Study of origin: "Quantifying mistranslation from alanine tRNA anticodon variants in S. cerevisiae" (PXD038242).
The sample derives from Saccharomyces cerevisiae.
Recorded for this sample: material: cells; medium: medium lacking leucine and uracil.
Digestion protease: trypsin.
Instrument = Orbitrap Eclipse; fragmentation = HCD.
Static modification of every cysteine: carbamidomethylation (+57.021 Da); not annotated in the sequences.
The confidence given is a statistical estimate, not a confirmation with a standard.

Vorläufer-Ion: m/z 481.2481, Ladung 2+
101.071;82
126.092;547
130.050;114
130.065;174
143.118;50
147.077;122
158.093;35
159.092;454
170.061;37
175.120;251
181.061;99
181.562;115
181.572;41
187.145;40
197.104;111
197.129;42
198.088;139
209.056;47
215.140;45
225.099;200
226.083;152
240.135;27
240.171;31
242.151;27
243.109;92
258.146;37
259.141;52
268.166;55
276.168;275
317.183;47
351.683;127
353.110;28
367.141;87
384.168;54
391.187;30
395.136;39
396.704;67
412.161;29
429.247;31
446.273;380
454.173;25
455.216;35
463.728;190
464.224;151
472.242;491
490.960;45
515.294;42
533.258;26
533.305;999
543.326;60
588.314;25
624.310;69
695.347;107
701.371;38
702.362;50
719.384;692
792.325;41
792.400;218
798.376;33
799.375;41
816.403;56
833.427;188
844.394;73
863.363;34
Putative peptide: QNWSK(ac)TR (near certain)
Chemical formula: C41H64N14O13
Calculated mass: 960.4777 Da
Mass error: +4.1 ppm
Intensity explained: 66%
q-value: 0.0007
Protein match: Hydroxyacylglutathione hydrolase, cytoplasmic isozyme (GLO2, Q05584)
Species: Saccharomyces cerevisiae
Measured neutral mass: 960.482 Da
Stretches of unproven order: none
Ion assignments:
101.071;82 = a1
126.092;547 = immonium K(ac)-17
130.050;114 = unassigned
130.065;174 = unassigned
143.118;50 = immonium K(ac)
147.077;122 = unassigned
158.093;35 = y1-17
159.092;454 = immonium W
170.061;37 = unassigned
175.120;251 = y1
181.061;99 = unassigned
181.562;115 = unassigned
181.572;41 = unassigned
187.145;40 = unassigned
197.104;111 = unassigned
197.129;42 = unassigned
198.088;139 = unassigned
209.056;47 = unassigned
215.140;45 = unassigned
225.099;200 = b2-18
226.083;152 = b2-17
240.135;27 = internal-SK(ac)-18
240.171;31 = unassigned
242.151;27 = unassigned
243.109;92 = b2
258.146;37 = internal-SK(ac)
259.141;52 = y2-17
268.166;55 = unassigned
276.168;275 = y2
317.183;47 = unassigned
351.683;127 = y5-17^2+
353.110;28 = unassigned
367.141;87 = unassigned
384.168;54 = unassigned
391.187;30 = unassigned
395.136;39 = unassigned
396.704;67 = unassigned
412.161;29 = b3-17
429.247;31 = y3-17
446.273;380 = y3
454.173;25 = unassigned
455.216;35 = unassigned
463.728;190 = unassigned
464.224;151 = unassigned
472.242;491 = precursor-18^2+
490.960;45 = unassigned
515.294;42 = y4-18
533.258;26 = unassigned
533.305;999 = y4
543.326;60 = unassigned
588.314;25 = unassigned
624.310;69 = unassigned
695.347;107 = unassigned
701.371;38 = y5-18
702.362;50 = y5-17
719.384;692 = y5
792.325;41 = unassigned
792.400;218 = unassigned
798.376;33 = unassigned
799.375;41 = unassigned
816.403;56 = y6-17
833.427;188 = y6
844.394;73 = unassigned
863.363;34 = unassigned